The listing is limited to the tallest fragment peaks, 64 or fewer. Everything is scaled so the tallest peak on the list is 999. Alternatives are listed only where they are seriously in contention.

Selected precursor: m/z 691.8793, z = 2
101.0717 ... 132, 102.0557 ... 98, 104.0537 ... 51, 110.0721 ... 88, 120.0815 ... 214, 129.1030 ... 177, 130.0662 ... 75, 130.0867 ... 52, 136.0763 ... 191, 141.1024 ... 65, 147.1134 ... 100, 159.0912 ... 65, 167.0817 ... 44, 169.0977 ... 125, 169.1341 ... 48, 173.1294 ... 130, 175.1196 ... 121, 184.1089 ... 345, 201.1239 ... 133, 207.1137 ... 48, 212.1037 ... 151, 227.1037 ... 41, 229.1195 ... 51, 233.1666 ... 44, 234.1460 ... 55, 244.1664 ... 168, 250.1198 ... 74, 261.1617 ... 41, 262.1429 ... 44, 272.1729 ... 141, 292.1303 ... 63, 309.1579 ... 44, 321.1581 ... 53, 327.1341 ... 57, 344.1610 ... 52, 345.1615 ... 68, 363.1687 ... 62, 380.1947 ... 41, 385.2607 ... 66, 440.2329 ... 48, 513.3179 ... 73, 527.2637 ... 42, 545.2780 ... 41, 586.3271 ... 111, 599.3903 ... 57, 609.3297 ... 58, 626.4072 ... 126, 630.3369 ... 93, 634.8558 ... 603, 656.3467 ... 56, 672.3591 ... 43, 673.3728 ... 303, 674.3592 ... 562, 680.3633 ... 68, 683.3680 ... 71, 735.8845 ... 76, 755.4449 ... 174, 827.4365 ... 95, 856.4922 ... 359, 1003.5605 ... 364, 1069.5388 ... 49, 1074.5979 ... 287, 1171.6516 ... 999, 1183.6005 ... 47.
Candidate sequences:
#1 NPPAFTELQLPR [99%]
Mass error: +6.2 ppm; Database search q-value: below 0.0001; Source protein: 2',5'-phosphodiesterase 12 (PDE12, Q6L8Q7); Protein positions: 160-171; Taxon: Homo sapiens; Measured neutral mass: 1381.744 Da; Residues the ladder does not order: none
Annotation:
y1	175.1196
y2	272.1729
y3	385.2607
y4	513.3179
y5	626.4072
y6	755.4449
y7	856.4922
y8	1003.5605
y9	1074.5979
y10	1171.6516
y10^2	586.3271
y11^2	634.8558
b2	212.1037
b3	309.1579
b4	380.1947
b5	527.2637
b3-NH3	292.1303
b4-NH3	363.1687
a2	184.1089
p-NH3^2	683.3680
int. PA-CO	141.1024
int. PA	169.0977
imm. Q	101.0717
imm. E	102.0557
imm. F	120.0815
Likely interfering peptide: SLNNQFASFIDK/2 at m/z 692.36, with y1 147.1134, b2 201.1239, y2 262.1429, y5 609.3297, y6 680.3633, y7 827.4365, y9 1069.5388

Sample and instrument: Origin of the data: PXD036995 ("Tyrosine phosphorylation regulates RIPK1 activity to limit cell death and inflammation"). In terms of species, the sample is from Homo sapiens. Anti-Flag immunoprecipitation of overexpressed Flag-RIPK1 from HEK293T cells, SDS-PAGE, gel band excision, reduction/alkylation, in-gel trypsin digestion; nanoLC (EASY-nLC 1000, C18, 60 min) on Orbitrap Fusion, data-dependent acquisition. Sample details: strain: HEK293T; material: cells; genotype: overexpression of Flag-tagged human RIPK1; treatment: anti-Flag pull-down of Flag-RIPK1; extract: anti-Flag immunoprecipitate, in-gel tryptic digest. Proteins were digested with trypsin. The fragmentation method was HCD, and the measurements were made on Orbitrap Fusion.